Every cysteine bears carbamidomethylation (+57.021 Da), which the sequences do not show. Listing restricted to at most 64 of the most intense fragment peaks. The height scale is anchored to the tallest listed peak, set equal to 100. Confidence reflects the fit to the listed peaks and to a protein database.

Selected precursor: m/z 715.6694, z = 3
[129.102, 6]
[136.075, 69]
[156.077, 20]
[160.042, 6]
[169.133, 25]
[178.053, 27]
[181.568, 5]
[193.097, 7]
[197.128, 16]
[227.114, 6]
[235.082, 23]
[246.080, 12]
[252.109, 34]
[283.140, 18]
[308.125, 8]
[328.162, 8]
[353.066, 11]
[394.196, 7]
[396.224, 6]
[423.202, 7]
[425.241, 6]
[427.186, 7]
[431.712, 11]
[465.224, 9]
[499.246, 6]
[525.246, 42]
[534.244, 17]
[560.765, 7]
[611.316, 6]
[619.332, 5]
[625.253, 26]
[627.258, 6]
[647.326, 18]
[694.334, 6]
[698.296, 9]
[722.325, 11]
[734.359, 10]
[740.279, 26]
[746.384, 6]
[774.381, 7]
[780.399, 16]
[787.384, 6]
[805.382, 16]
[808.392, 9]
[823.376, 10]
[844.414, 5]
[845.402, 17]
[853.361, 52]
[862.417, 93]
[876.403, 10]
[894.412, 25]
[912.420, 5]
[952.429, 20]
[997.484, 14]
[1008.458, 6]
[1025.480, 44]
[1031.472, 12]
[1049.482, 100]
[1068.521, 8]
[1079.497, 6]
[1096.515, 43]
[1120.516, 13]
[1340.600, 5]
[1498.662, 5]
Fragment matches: 1049.482 y9; 862.417 b9; 136.075 imm(Y); 853.361 y7; 1025.480 b10; 1096.515 b11; 525.246 y9 2+; 252.109 b2; 740.279 y6; 625.253 y5; 169.133 internal PV-CO; 235.082 b2-NH3; 952.429 y8; 156.077 y1; 283.140 internal PGQ; 647.326 b6; 534.244 b5; 197.128 internal PV; 997.484 a10; 1120.516 y10; 1031.472 y9-H2O; 431.712 b9 2+; 722.325 internal PVLDCH; 734.359 b7; 465.224 y4; 328.162 y3; 1068.521 a11; 427.186 y7 2+; 394.196 b8-H2O 2+; 560.765 y10 2+; 423.202 b9-NH3 2+; 227.114 y2; 1079.497 b11-NH3; 396.224 internal PGQI; 787.384 b8-H2O; 1008.458 b10-NH3; 425.241 internal PVLD; 1498.662 y14; 1340.600 y12; 619.332 a6; 844.414 b9-H2O
Leading candidate: NHPGQISAGYAPVLDCHTAH, 0.99
Theoretical neutral mass: 2143.9858 Da
Error: +0.3 ppm
Cleavages seen: 16 of 19
Neutral mass: 2143.986 Da
Peptide ends: one end was not made by the enzyme
Residues the ladder does not order: N1-H2, P3-Q5

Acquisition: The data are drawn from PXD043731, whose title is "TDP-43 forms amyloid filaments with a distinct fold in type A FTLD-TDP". Sample source (organism): Homo sapiens. Protease: chymotrypsin. Fragment spectra were generated by HCD and measured on Orbitrap Eclipse.